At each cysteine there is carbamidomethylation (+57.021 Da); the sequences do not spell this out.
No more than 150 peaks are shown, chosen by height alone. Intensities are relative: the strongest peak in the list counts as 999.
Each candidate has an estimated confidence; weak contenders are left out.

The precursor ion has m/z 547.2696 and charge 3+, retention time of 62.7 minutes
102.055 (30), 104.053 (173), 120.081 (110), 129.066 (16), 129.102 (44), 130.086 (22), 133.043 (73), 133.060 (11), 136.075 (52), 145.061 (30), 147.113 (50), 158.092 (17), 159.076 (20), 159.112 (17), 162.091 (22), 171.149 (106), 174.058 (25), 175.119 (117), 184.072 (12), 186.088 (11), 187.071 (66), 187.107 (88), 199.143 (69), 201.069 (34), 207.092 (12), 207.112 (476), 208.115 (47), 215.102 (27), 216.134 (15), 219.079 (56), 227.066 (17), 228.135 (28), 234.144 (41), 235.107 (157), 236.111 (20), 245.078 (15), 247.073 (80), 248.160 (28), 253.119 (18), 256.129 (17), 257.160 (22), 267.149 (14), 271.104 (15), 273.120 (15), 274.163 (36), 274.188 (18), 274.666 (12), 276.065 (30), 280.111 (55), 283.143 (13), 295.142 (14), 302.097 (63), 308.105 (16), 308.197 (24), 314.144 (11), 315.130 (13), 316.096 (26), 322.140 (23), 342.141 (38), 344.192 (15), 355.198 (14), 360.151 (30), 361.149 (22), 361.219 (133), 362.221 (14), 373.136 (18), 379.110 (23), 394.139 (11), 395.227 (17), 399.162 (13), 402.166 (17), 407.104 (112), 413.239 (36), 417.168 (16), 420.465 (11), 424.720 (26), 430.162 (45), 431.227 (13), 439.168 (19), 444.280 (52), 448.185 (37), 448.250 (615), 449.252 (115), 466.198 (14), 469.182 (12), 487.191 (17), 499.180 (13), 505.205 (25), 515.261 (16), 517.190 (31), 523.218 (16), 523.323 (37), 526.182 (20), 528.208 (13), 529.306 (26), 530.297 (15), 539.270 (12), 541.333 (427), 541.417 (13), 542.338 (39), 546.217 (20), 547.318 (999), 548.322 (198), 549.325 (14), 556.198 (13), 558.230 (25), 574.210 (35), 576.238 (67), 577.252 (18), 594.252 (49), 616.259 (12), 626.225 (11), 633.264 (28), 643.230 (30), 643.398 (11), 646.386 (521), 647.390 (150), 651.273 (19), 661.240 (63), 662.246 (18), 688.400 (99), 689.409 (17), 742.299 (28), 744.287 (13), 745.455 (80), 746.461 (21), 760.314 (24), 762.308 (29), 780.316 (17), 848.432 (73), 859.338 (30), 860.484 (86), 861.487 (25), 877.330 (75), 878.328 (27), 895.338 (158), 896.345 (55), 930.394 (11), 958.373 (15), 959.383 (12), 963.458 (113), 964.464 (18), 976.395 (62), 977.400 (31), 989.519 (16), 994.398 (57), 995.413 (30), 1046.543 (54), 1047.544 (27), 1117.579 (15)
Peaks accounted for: y1 +R 175.119, y2 +V 274.188, y3 +S 361.219, y4 +S 448.250, y5^2 +V 274.163, y6 +V 646.386, y7 +V 745.455, y8 +D 860.484, y9 +E 989.519, y10 +G 1046.543, y11 +A 1117.579, b2 +SF 235.107, b3 +S 322.140, b5 +GS 466.198, b6 +G 523.218, b7 +A 594.252, b8 +G 651.273, b9 +E 780.316, b10 +D 895.338, b11 +V 994.398, y1-NH3 158.092, y2-NH3 257.160, y3-NH3 344.192, y4-NH3 431.227, y5-H2O 529.306, y5-NH3 530.297, y10-NH3^2 515.261, b4-H2O 361.149, b5-H2O 448.185, b6-H2O 505.205, b7-H2O 576.238, b8-H2O 633.264, b9-H2O 762.308, b10-H2O 877.330, b11-H2O 976.395, a2 207.112, int GA 129.066, int SG 145.061, int GE-CO 159.076, int VS-CO 159.112, int VV-CO 171.149, int GAG 186.088, int GE 187.071, int VS 187.107, int VV 199.143, int DV 215.102, int ED-H2O 227.066, int ED 245.078, int GSGA 273.120, int GED 302.097, int GAGE 315.130, int AGED 373.136, int DVVV 413.239, immonium E 102.055, immonium F 120.081, a2+i 208.115, b2+i 236.111, y5^2+i 274.666, y3+i 362.221, y4+i 449.252, y6+i 647.390, y7+i 746.461, y8+i 861.487, b10-H2O+i 878.328, b10+i 896.345, b11-H2O+i 977.400, y10+i 1047.544
Potential peptides: {"SFSGSGAGEDVVVSSVR": "almost certain, 99%"}
PTMs: none; Matched intensity: 52%; Precursor neutral mass: 1638.787 Da; Stretches of unproven order: S1-F2, G4-S5
Probable co-eluting peptide: MDCFPPLSK (2+, m/z 547.75): y1 147.113, y2 234.144, b2 247.073, b3 407.104, y4 444.280, y5 541.333, y6 688.400, y7 848.432, y8 963.458

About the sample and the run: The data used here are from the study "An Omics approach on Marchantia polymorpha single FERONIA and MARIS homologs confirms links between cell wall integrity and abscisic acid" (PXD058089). Species of origin: Marchantia polymorpha. Sample details: run type: fraction series; material: thallus with rhizoids; pooled conditions: Tak-1, Tak-2, Mpfer-1, Mpmri-1; extract: strong cation exchange fractionation; fraction: SCX fraction 5. Proteins were digested with trypsin. The measurements used Q Exactive Plus as the mass spectrometer and HCD for fragmentation.